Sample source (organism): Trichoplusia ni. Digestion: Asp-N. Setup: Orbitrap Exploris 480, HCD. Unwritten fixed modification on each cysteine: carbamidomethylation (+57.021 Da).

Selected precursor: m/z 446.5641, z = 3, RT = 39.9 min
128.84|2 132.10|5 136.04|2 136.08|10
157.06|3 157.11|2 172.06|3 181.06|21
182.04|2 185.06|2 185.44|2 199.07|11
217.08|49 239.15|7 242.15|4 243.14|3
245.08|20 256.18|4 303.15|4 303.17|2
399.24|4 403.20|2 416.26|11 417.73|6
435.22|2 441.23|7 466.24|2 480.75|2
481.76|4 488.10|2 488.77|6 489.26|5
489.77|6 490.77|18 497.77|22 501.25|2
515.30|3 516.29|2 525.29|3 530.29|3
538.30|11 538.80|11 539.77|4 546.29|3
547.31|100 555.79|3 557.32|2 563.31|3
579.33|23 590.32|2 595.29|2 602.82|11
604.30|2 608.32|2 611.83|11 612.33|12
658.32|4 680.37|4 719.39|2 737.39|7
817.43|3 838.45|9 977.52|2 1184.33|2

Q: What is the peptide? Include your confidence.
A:
#1 DEVRTGTYRQL | firm

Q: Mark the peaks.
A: 132.10: y1 | 136.08: imm. Y | 217.08: a2 | 242.15: y2-H2O | 243.14: y2-NH3 | 245.08: b2 | 256.18: internal VR | 399.24: y3-NH3 | 416.26: y3 | 488.77: y8-H2O^2+ | 489.26: y8-NH3^2+ | 497.77: y8^2+ | 538.30: y9-H2O^2+ | 538.80: y9-NH3^2+ | 539.77: b9^2+ | 547.31: y9^2+ | 579.33: y4 | 602.82: y10-H2O^2+ | 611.83: y10^2+ | 612.33: y10^2+ isotope | 658.32: b6 | 680.37: y5 | 737.39: y6 | 838.45: y7 | 977.52: y8-NH3

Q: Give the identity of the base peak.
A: The ion observed at m/z 547.31 is y9^2+. It represents the last 9 residues (VRTGTYRQL), charge 2+.

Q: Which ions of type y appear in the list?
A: y1, y3, y4, y5, y6, y7, y8, y9 and y10.

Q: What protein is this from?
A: Tubulin alpha chain (LOC113497986, A0A2H4WW89), residues 76 to 86 (not unique: other genes encoding it, 2).

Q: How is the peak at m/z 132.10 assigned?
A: m/z: 132.10 | Ion: y1 | Description: the last residue (L), charge 1+